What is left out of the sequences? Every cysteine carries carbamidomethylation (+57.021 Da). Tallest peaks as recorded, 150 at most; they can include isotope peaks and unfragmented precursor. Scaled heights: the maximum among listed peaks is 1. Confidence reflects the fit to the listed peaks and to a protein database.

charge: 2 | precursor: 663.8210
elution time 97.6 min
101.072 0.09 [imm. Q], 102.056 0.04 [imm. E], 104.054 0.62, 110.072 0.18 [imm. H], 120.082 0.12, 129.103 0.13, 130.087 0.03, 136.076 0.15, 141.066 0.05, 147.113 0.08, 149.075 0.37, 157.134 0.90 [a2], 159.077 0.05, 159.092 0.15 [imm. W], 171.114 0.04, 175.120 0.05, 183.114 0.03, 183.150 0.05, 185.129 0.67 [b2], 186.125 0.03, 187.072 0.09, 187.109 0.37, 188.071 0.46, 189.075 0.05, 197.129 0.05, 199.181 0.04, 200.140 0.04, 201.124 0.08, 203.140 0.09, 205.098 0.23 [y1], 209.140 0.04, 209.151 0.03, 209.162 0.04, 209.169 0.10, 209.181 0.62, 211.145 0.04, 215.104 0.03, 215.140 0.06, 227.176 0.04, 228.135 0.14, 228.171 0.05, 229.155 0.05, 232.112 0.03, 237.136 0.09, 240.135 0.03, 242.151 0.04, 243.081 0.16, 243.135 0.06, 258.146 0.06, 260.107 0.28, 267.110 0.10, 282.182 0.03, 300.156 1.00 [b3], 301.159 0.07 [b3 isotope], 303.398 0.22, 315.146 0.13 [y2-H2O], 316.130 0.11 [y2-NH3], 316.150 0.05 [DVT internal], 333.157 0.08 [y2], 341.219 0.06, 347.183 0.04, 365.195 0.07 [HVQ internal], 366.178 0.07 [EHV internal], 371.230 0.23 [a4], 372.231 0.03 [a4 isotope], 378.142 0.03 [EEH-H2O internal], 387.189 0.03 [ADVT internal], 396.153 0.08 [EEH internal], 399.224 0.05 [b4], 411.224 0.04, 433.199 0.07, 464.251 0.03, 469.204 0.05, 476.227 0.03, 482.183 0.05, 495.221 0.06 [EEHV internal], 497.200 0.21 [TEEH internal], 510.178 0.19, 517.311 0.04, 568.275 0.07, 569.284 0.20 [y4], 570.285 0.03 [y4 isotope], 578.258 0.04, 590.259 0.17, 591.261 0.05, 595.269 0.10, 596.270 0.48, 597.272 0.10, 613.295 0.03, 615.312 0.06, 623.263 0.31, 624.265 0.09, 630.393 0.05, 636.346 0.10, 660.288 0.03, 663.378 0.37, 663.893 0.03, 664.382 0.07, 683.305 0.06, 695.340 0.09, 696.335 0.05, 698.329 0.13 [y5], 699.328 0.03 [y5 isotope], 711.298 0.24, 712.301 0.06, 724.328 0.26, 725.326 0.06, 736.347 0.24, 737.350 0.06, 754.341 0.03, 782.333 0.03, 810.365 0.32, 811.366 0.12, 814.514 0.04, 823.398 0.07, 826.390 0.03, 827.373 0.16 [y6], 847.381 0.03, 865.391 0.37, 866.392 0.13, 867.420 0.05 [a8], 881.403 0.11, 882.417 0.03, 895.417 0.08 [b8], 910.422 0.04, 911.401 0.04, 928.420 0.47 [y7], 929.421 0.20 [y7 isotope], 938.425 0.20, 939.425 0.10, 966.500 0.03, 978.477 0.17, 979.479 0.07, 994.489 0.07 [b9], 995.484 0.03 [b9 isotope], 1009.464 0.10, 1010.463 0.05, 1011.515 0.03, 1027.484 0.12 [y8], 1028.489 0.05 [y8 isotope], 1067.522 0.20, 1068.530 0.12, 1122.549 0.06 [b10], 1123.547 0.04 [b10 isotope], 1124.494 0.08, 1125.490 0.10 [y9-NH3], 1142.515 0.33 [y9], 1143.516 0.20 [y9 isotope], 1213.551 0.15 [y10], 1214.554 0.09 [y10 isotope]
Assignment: LADVTEEHVQW
How sure: 99%
Formula: C59H87N15O20
Intensity explained: 38%
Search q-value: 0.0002
Source protein: 3-hydroxyisobutyryl-CoA hydrolase, mitochondrial (Hibch, Q86BP1)
Residues: 363-373
Termini: one end was not made by the enzyme
Stretches of unproven order: none

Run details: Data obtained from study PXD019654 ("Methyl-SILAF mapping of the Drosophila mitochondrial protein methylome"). The sample is from Drosophila melanogaster. Peptides were produced with trypsin as the protease. Fragmentation: HCD.